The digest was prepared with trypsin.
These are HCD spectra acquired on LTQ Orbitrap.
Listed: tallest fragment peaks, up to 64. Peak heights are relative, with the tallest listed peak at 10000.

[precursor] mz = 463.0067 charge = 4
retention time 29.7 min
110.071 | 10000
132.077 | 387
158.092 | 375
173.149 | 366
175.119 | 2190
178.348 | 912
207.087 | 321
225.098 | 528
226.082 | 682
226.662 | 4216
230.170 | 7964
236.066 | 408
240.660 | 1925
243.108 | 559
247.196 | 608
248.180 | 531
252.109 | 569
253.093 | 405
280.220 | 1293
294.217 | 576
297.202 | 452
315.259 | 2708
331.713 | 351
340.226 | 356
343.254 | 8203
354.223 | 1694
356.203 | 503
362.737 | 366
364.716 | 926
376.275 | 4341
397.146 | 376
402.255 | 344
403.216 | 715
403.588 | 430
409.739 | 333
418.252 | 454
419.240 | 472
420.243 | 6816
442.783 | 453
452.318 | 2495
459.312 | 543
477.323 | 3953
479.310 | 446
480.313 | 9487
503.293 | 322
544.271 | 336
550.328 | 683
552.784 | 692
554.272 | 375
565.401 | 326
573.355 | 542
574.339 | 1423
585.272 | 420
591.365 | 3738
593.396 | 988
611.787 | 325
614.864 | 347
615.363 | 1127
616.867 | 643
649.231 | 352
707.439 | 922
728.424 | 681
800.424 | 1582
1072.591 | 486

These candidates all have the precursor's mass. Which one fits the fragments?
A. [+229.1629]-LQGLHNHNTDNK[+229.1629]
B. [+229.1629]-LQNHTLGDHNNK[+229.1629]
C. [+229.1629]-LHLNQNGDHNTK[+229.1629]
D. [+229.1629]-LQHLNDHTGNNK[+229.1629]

[+229.1629]-LHLNQNGDHNTK[+229.1629], candidate C. Matched b and y fragment ions: 2 for A, 2 for B, 13 for C and 3 for D.

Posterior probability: 0.99
What each peak is: 110.071 immonium H; 225.098 int DH-CO; 230.170 cleaved tag; 240.660 b2++; 243.108 int NQ; 252.109 int HN; 253.093 int DH; 297.202 b3++; 315.259 a1; 343.254 b1; 354.223 b4++; 356.203 y4-NH3++; 364.716 y4++; 376.275 y1; 409.739 b5-NH3++; 418.252 b5++; 452.318 a2; 459.312 y2-H2O; 477.323 y2; 480.313 b2; 552.784 b8-NH3++; 565.401 a3; 573.355 y3-H2O; 574.339 y3-NH3; 591.365 y3; 593.396 b3; 707.439 b4; 728.424 y4